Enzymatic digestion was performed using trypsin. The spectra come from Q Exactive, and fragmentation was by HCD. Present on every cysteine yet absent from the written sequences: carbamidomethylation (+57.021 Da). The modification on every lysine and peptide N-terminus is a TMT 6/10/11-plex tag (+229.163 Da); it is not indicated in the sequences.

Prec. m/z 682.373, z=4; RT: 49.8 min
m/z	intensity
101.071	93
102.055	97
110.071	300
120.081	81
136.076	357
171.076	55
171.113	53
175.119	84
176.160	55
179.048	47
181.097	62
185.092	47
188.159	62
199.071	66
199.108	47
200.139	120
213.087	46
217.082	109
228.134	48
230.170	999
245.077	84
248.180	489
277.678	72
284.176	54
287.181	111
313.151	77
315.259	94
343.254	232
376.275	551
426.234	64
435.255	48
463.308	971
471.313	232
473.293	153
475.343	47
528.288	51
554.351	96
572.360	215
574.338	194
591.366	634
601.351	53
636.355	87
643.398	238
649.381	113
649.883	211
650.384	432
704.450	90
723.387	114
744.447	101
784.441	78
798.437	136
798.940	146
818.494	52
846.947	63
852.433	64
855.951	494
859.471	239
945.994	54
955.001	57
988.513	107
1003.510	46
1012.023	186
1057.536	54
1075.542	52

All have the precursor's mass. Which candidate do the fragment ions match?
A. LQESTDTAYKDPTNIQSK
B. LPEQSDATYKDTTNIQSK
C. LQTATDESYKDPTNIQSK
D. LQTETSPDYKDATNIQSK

C, which is LQTATDESYKDPTNIQSK.

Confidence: 99%
Assignments:
101.071 → imm Q
102.055 → imm E
136.076 → imm Y
171.113 → PT-CO internal
181.097 → PT-H2O internal
185.092 → DP-CO internal
199.071 → TD-H2O internal
199.108 → PT internal
200.139 → NI-CO internal
213.087 → DP internal
217.082 → TD internal
228.134 → NI internal
230.170 → tag ion
245.077 → DE internal
287.181 → y3-H2O^2
313.151 → PTN internal
315.259 → a1
343.254 → b1
376.275 → y1
426.234 → PTNI internal
463.308 → y2
471.313 → b2
473.293 → KD internal
554.351 → b3-H2O
572.360 → b3
574.338 → y3-NH3
591.366 → y3
636.355 → YKD internal
643.398 → b4
704.450 → y4
723.387 → SYKD internal
744.447 → b5
798.437 → b10^2
798.940 → b10^2+i
818.494 → y5
846.947 → b11-H2O^2
855.951 → b11^2
859.471 → b6
945.994 → b13-H2O^2
955.001 → b13^2
988.513 → b7
1003.510 → b14-NH3^2
1012.023 → b14^2
1057.536 → b8-H2O
1075.542 → b8